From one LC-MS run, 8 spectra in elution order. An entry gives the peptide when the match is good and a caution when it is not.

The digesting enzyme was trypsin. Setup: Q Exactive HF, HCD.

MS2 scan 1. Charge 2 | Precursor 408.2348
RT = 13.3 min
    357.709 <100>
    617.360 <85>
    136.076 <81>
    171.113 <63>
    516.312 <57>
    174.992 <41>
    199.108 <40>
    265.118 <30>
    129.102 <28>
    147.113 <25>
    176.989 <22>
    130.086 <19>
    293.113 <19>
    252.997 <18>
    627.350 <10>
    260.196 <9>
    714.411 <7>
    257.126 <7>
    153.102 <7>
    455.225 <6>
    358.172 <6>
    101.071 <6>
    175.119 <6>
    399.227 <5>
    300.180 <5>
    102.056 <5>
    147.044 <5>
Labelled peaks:
y1	147.11
y2	260.20
y5	516.31
y6	617.36
y7	714.41
y7(2+)	357.71
b2	199.11
y1-H2O	129.10
y1-NH3	130.09
y6-H2O(2+)	300.18
a2	171.11
prec-H2O(2+)	399.23
internal-GAQ	257.13
internal-TGAQ	358.17
internal-PTGAQ	455.23
imm(Q)	101.07
Top candidate: TPTGAQIK 90%
Chemical formula: C35H62N10O12 | Theoretical neutral mass: 814.4549 Da | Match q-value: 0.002

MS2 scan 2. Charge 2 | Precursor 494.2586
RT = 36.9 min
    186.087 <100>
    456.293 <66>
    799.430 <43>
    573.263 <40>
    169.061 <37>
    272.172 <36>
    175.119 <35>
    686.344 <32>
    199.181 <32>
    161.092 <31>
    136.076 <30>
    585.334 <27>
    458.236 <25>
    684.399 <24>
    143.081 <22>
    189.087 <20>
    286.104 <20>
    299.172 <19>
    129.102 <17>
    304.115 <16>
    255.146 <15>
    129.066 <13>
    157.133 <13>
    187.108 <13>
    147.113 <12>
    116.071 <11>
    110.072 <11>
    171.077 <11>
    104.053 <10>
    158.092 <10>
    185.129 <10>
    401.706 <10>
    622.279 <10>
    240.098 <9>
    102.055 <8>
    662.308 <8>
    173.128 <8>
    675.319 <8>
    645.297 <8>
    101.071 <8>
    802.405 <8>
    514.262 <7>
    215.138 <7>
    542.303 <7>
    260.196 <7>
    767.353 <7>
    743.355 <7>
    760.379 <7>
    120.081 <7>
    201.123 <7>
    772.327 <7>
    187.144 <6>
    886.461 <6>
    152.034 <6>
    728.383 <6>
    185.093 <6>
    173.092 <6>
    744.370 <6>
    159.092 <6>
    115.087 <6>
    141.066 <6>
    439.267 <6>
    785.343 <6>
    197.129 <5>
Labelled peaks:
y1	175.12
y2	272.17
y4	458.24
y5	573.26
y6	686.34
y8	886.46
b2	215.14
y1-NH3	158.09
y2-NH3	255.15
b2-H2O	197.13
a2	187.14
imm(E)	102.06
Top candidate: TLSLDEGPR 98%
Chemical formula: C41H70N12O16 | Theoretical neutral mass: 986.5033 Da | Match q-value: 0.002

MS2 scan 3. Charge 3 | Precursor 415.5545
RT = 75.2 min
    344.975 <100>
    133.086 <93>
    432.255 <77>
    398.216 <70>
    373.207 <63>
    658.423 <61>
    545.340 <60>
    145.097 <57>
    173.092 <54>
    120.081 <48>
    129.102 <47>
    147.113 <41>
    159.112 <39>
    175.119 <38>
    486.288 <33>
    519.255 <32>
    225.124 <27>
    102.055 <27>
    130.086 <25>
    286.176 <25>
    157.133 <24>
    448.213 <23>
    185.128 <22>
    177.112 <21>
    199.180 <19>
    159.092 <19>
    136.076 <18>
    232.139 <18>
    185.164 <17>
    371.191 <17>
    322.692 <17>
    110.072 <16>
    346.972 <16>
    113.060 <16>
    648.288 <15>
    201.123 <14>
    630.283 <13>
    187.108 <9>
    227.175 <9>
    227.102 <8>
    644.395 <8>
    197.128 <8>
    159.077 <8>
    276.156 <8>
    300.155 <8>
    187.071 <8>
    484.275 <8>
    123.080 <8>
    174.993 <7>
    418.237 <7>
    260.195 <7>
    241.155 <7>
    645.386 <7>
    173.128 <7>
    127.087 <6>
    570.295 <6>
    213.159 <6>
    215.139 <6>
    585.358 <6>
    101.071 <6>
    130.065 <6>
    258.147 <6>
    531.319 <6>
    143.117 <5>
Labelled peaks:
y1	175.12
y2	232.14
y4	448.21
y5	519.26
y6	648.29
b2	185.13
b4	371.19
b5	484.28
y6-H2O	630.28
a2	157.13
imm(E)	102.06
Top candidate: LAGELLEASEGR 90%
Chemical formula: C52H89N15O20 | Theoretical neutral mass: 1243.6408 Da | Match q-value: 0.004
Likely also present: TALLGLSR/2 at m/z 415.76, with b2 173.09, b3 286.18, y4 432.26, y5 545.34, y6 658.42

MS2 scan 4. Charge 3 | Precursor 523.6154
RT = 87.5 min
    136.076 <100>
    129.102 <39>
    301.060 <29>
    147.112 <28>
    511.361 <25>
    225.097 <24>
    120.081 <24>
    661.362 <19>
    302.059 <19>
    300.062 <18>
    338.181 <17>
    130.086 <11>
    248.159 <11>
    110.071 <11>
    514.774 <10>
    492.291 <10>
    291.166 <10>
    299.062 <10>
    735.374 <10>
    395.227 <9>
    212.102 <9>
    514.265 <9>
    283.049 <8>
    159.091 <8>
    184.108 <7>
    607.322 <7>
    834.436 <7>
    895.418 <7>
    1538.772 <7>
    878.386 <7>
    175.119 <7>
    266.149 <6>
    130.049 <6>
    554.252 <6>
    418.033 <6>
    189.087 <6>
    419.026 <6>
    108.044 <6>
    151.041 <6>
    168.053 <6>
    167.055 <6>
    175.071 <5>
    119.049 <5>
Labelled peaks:
y1	147.11
y2	248.16
y3	395.23
y8	895.42
b5	511.36
y1-H2O	129.10
y1-NH3	130.09
y8-NH3	878.39
imm(F)	120.08
imm(Y)	136.08
Top candidate: KVAVLYGNDDVFTK 90%
Chemical formula: C72H113N17O22 | Theoretical neutral mass: 1567.8246 Da | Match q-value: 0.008

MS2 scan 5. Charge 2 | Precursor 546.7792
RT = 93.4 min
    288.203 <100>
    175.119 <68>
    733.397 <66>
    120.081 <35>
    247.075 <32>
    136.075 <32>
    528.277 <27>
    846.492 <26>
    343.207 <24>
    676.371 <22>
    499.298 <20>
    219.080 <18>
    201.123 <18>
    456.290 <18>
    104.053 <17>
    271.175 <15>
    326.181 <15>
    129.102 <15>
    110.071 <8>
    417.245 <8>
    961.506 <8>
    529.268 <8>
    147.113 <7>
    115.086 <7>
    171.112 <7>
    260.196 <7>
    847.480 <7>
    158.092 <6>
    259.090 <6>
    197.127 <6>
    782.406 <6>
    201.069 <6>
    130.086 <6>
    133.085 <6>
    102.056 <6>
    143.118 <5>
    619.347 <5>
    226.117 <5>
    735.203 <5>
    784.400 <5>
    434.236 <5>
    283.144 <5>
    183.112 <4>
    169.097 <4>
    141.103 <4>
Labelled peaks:
y1	175.12
y3	343.21
y4	456.29
y5	619.35
y6	676.37
y7	733.40
y8	846.49
y9	961.51
b2	247.08
y1-NH3	158.09
y3-NH3	326.18
a2	219.08
internal-PA-CO	141.10
internal-LG-CO	143.12
internal-PA	169.10
internal-LG	171.11
imm(M)	104.05
imm(Y)	136.08
Top candidate: MDLGGYLPAR 99%
Chemical formula: C48H77N13O14S | Theoretical neutral mass: 1091.5434 Da | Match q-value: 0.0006

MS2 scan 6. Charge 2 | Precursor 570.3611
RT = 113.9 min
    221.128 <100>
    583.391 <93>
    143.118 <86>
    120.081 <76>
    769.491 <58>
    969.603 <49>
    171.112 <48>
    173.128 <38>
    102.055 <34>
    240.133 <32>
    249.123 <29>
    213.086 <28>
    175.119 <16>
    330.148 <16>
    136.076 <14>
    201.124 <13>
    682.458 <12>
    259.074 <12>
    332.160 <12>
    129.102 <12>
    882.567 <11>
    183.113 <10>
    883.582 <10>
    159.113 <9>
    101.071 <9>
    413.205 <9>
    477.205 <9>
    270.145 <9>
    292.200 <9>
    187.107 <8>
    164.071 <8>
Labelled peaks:
y1	175.12
y5	583.39
y5(2+)	292.20
y6	682.46
y7	769.49
y8	882.57
y9	969.60
b2	171.11
b3-H2O	240.13
a2	143.12
internal-VS-CO	159.11
internal-SL-CO	173.13
internal-SL-H2O	183.11
internal-VS	187.11
internal-SL	201.12
Top candidate: AVSLSVPLVVR 99%
Chemical formula: C52H94N14O14 | Theoretical neutral mass: 1138.7074 Da | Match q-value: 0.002

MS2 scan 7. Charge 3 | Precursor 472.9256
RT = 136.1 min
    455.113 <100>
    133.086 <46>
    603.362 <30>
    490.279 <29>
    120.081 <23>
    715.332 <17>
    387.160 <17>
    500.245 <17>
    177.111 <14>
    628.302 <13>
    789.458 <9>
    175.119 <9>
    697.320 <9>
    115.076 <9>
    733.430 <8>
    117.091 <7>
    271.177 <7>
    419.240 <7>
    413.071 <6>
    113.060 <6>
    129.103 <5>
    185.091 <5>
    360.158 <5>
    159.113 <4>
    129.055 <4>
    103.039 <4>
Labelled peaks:
y1	175.12
y7	789.46
b3	387.16
b4	500.25
b5	628.30
y2-NH3	271.18
Top candidate: RDDLQAVIAM(+15.99)LR 80%

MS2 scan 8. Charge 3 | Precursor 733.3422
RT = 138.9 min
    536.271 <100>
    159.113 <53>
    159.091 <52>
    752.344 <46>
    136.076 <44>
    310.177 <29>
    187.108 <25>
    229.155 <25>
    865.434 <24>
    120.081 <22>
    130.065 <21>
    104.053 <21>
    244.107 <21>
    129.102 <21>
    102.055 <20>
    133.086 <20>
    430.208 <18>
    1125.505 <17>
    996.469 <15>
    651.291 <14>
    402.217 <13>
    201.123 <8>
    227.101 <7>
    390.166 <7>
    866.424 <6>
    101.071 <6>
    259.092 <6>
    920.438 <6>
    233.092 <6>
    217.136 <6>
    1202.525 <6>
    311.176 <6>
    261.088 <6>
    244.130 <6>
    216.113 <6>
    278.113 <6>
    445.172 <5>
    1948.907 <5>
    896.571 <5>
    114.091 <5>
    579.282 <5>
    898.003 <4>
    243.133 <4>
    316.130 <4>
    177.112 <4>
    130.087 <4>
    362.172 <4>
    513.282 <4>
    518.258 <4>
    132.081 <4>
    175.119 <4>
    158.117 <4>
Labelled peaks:
y2	310.18
y4	536.27
y5	651.29
y6	752.34
y7	865.43
y8	996.47
y9	1125.51
b2	187.11
b3	244.13
b4	430.21
b10	1202.53
y1-H2O	129.10
y1-NH3	130.09
y4-H2O	518.26
a2	159.11
internal-GW-CO	216.11
internal-PE	227.10
internal-GW	244.11
internal-EE	259.09
internal-EM	261.09
internal-PEY	390.17
imm(Q)	101.07
imm(E)	102.06
imm(M)	104.05
imm(Y)	136.08
imm(W)	159.09
Top candidate: SVGWIAQW(+15.99)EEMITDPEYK 85%; or SVGWIAQWEEM(+15.99)ITDPEYK 15%
Chemical formula: C100H144N22O32S | Theoretical neutral mass: 2197.0038 Da